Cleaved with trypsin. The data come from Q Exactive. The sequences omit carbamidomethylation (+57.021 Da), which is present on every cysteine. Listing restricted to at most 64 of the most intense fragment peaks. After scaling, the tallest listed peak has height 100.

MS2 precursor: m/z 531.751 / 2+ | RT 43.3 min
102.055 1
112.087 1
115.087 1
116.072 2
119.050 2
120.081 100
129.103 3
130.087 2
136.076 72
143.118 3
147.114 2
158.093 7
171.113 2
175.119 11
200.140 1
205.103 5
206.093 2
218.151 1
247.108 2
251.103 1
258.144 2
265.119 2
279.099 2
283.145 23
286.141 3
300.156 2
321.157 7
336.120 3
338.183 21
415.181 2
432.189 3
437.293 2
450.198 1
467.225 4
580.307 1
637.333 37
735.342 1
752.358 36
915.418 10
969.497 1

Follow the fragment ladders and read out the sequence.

The precursor sits at m/z 531.751 with charge 2+, so the neutral mass is 1061.487 Da.

y ions in order from the C-terminus, measured from water plus a proton (19.018):
y1 175.119: +156.101 = R
y2 338.183: +163.064 = Y
y3 467.225: +129.042 = E
y4 580.307: +113.082 = L/I
y5 637.333: +57.026 = G
y6 752.358: +115.025 = D
y7 915.418: +163.060 = Y
End of the y ladder to MH+: 147.08 = F

The peptide that matches is FYDGIEYR, with a calculated mass of 1061.482 Da. The steps do not tell L from I, so the letters chosen there are not shown by the ladders.

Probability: 0.99
Peak annotations: Imm-F 120.081, Imm-Y 136.076, y5 637.333, y6 752.358, a2 283.145, y2 338.183, y1 175.119, y7 915.418, y1-17 158.093, y2-17 321.157, y3 467.225, int(DGI) 286.141, int(GI-28) 143.118, int(YDG) 336.120, int(YD) 279.099, int(DGIE) 415.181, int(GI) 171.113, int(GIE) 300.156, y3-17 450.198, Imm-R-17 112.087, y4 580.307, Imm-E 102.055, int(YD-28) 251.103